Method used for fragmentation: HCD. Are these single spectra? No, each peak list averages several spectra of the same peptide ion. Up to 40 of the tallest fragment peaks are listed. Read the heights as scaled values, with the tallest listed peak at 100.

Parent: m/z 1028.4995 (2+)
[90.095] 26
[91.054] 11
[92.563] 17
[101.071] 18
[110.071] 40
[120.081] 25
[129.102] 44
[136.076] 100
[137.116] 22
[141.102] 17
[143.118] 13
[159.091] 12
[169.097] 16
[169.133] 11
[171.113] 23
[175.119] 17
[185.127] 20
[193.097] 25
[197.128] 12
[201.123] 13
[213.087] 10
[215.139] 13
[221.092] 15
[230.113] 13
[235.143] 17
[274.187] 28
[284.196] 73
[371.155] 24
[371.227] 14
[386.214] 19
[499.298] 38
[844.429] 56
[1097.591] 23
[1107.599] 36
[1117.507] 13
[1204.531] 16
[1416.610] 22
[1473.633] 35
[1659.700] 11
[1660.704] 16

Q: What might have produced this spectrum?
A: GLLIWGPDSGSQACGDIGPGR (confidence 99%)

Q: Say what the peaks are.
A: [(101.071, "imm. Q"), (143.118, "a2"), (159.091, "imm. W"), (171.113, "b2"), (175.119, "y1"), (284.196, "b3"), (386.214, "y4"), (499.298, "y5"), (1117.507, "y12"), (1204.531, "y13"), (1416.610, "y15"), (1473.633, "y16"), (1659.700, "y17"), (1660.704, "y17 isotope")]

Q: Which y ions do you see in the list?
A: y1, y4, y5, y12, y13, y15, y16 and y17.

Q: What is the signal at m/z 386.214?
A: The peak at m/z 386.214 belongs to y4, i.e. the last 4 residues (GPGR), charge 1+.

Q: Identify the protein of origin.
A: Coenzyme A biosynthesis bifunctional protein CoaBC (coaBC, P0ABQ0), residues 145 to 165.